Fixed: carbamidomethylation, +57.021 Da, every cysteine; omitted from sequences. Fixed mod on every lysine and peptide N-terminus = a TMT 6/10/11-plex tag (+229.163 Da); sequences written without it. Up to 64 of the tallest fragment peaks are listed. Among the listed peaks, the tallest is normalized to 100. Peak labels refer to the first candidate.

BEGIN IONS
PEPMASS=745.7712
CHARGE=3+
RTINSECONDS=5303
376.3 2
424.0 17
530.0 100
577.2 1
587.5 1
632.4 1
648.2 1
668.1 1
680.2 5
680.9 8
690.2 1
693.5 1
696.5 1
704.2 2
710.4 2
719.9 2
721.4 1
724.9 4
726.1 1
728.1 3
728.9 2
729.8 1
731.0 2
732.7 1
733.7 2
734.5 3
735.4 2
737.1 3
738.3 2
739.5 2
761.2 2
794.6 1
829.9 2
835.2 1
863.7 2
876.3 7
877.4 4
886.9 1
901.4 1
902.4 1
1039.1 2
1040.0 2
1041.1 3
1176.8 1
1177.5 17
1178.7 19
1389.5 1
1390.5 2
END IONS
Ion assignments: y3++ (424.0), y7++ (680.9), b6 (876.3), b8 (1177.5), y9+++ or y5++ (530.0)
Best match: SFLALDWDPDLKK
Match probability: 0.99
Competing matches: none
Mods: only the fixed ones
Molecular formula: C97[13C]12H170N19[15N]3O27
Mass error: -0.1 ppm
Share of listed intensity explained: 61%
Bonds covered: 3 of 12
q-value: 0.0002
Source protein: Ubiquitin carboxyl-terminal hydrolase 15 (Usp15, Q8R5H1)
Protein positions: 747-759
Taxon: Mus musculus
Residues whose order the peaks leave open: S1-D6, W7-D8, P9-D10, L11-K13

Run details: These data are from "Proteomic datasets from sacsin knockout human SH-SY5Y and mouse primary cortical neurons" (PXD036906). Organism of origin: Mus musculus. Proteins were subjected to digestion with trypsin. Fragmentation was carried out by CID. Low-resolution MS/MS; allow 0.5 m/z on fragment masses.